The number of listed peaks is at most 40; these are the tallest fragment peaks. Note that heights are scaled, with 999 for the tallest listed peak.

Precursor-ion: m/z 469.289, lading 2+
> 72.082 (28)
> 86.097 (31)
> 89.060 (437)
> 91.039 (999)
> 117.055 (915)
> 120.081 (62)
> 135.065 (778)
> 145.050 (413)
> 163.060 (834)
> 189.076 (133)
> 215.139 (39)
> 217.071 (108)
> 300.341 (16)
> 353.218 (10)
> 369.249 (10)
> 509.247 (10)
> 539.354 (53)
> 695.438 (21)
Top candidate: ELGVGLALR[+10.0083], low
Observed mass: 936.563 Da
Peak labels: 72.082 V immonium, 86.097 L/I immonium, 215.139 a2+, 369.249 y3+, 539.354 y5+, 695.438 y7+

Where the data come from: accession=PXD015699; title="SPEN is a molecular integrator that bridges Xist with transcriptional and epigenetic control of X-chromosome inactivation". The specimen is from Mus musculus. The sample: material: nuclear extract; extract: GFP-trap immunoprecipitate. The protease here was trypsin. Fragmentation by HCD; spectra measured on Q Exactive HF-X.